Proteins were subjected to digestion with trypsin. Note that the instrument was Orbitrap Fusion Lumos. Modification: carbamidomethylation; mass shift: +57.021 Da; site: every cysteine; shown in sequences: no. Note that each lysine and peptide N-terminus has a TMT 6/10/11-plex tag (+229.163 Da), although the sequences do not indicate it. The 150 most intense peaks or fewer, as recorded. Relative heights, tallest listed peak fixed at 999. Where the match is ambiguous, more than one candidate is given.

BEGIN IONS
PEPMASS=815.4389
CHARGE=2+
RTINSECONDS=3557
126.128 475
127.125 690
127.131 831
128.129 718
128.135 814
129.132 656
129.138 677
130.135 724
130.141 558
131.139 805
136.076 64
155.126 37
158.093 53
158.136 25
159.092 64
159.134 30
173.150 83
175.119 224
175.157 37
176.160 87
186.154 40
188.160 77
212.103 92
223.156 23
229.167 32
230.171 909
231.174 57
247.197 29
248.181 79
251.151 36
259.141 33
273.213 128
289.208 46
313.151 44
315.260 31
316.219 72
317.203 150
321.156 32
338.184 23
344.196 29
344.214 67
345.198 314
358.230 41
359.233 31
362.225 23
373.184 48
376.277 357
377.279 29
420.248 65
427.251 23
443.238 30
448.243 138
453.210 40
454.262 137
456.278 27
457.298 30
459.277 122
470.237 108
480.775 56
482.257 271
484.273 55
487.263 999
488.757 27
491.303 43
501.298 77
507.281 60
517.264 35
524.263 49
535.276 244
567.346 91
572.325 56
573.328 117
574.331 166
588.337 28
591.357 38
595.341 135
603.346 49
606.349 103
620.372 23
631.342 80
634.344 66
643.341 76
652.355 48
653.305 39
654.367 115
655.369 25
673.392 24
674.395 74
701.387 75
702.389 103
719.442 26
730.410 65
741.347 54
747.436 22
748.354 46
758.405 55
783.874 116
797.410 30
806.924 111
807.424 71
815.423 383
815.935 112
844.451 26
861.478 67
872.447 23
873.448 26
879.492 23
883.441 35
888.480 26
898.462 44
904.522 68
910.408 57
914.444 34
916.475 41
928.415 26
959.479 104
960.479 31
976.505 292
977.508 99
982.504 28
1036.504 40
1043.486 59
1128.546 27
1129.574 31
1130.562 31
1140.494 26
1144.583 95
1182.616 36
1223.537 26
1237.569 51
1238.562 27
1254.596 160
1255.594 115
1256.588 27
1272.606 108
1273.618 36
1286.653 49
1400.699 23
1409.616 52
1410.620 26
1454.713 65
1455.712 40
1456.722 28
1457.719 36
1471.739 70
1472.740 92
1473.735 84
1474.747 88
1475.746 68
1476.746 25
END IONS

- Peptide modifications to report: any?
  None to report.

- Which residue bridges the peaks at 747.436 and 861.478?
  The residue matching the gap of 114.042 is asparagine (N), residue mass 114.043.

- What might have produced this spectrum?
  DRFVNDYDK (99%)

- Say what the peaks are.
  * 230.171 = whole tag
* 127.131 = reporter ion
* 128.135 = reporter ion
* 131.139 = reporter ion
* 130.135 = reporter ion
* 128.129 = reporter ion
* 127.125 = reporter ion
* 129.138 = reporter ion
* 129.132 = reporter ion
* 130.141 = reporter ion
* 126.128 = reporter ion
* 376.277 = y1
* 345.198 = b1
* 976.505 = b6
* 1254.596 = b8
* 317.203 = a1
* 1255.594 = b8 isotope
* 654.367 = y3
* 806.924 = parent-NH3++
* 959.479 = b6-NH3
* 977.508 = b6 isotope
* 631.342 = b3-NH3
* 501.298 = b2
* 643.341 = y8++
* 807.424 = parent-NH3++ isotope
* 861.478 = b5
* 730.410 = b4-NH3
* 136.076 = imm(Y)
* 231.174 = whole tag isotope
* 484.273 = b2-NH3
* 1237.569 = b8-NH3
* 491.303 = y2
* 883.441 = y5
* 960.479 = b6-NH3 isotope
* 1129.574 = y7
* 377.279 = y1 isotope
* 982.504 = y6
* 488.757 = b6++
* 1238.562 = b8-NH3 isotope
* 1256.588 = b8 2nd isotope
* 719.442 = a4
* 844.451 = b5-NH3
* 655.369 = y3 isotope
* 620.372 = a3
* 747.436 = b4

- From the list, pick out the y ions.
  y1, y2, y3, y5, y6, y7 and y8.

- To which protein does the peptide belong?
  Reticulocalbin-2 (Rcn2, Q8BP92), residues 236 to 244.

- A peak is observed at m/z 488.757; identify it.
  The ion b6++ gives the peak at m/z 488.757; it corresponds to the first 6 residues (DRFVND), charge 2+.

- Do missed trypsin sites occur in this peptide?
  The chain stayed uncut after R2, which makes 1.